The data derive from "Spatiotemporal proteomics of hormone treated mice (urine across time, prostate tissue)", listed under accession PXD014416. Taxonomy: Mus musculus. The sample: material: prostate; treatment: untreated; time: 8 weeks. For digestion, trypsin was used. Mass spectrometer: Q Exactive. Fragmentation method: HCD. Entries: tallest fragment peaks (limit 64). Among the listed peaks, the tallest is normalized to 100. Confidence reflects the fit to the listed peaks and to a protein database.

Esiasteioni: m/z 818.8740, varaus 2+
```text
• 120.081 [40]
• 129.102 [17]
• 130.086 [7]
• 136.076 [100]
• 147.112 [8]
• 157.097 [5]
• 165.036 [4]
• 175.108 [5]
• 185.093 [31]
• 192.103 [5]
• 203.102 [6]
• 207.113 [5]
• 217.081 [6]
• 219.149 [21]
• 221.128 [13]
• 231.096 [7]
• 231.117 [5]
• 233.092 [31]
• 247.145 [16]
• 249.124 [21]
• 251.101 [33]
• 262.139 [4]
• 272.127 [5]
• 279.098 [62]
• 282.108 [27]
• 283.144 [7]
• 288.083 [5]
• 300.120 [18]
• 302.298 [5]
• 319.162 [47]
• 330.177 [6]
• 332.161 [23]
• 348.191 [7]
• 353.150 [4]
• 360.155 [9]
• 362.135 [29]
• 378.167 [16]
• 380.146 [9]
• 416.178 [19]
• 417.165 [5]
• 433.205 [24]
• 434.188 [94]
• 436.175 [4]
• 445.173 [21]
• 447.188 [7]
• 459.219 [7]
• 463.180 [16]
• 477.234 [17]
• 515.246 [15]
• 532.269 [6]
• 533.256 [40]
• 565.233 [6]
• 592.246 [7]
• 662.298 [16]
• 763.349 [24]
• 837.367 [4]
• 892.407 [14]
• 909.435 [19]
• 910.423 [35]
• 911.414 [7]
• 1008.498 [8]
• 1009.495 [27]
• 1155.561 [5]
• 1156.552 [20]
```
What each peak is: 147.11 [y1 +K], 262.14 [y2 +D], 319.16 [y3 +G], 434.19 [y4 +N[+0.9840]], 533.26 [y5 +V], 662.30 [y6 +E], 763.35 [y7 +T], 910.42 [y8 +F], 1009.50 [y9 +V], 1156.55 [y10 +F], 279.10 [b2 +YD], 380.15 [b3 +T], 129.10 [y1-H2O], 130.09 [y1-NH3], 416.18 [y4-H2O], 417.17 [y4-NH3], 515.25 [y5-H2O], 892.41 [y8-H2O], 362.14 [b3-H2O], 463.18 [b4-H2O], 251.10 [a2], 175.11 [int(TT-CO)], 185.09 [int(TT-H2O)], 203.10 [int(TT)], 217.08 [int(DT)], 219.15 [int(FV-CO)], 221.13 [int(TF-CO)], 231.10 [int(TE)], 247.15 [int(FV)], 249.12 [int(TF)], 272.13 [int(VN[+0.9840]G)], 288.08 [int(N[+0.9840]GD)], 348.19 [int(TFV)], 360.16 [int(FTE-H2O)], 378.17 [int(FTE)], 477.23 [int(VFTE)], 120.08 [F immonium], 136.08 [Y immonium]
Suggested sequence: YDTTFVFTEVN[+0.9840]GDK, probability 0.98
PTMs: deamidation on N11
Intensity explained: 76%
Bond coverage: 12 of 13
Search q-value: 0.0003
Protein match: Protein-glutamine gamma-glutamyltransferase 4 (Tgm4, Q8BZH1)
Residues: 367-380
Residues whose order the peaks leave open: Y1-D2